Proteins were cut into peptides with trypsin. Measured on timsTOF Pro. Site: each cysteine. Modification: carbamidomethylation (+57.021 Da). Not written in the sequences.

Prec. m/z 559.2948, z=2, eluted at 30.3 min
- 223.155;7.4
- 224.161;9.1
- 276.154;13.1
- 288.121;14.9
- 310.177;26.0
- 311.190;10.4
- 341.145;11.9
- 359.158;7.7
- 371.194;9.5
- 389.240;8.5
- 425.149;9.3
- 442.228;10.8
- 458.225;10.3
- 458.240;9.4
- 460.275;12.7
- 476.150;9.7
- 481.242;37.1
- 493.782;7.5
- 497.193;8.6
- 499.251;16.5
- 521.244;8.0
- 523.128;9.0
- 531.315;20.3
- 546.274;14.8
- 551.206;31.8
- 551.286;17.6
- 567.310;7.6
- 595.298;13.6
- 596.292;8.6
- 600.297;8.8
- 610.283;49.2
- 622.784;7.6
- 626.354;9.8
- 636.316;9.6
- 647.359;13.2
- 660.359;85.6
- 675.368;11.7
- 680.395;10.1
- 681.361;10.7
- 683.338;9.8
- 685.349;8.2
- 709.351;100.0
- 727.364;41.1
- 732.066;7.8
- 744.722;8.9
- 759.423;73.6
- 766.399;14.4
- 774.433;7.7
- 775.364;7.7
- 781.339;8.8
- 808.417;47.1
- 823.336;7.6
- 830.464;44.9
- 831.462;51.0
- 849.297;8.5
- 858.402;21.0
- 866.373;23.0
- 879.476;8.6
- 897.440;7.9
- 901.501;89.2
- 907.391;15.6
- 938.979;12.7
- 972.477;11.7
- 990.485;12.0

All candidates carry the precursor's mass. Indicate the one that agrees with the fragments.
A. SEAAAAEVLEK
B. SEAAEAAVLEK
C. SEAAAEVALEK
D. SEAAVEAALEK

D

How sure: confident, 99%
Annotated peaks: 276.154 -> y2, 389.240 -> y3, 460.275 -> y4, 531.315 -> y5, 660.359 -> y6, 759.423 -> y7, 830.464 -> y8, 901.501 -> y9, 288.121 -> b3, 359.158 -> b4, 458.225 -> b5, 341.145 -> b4-H2O, 371.194 -> int(EAAV)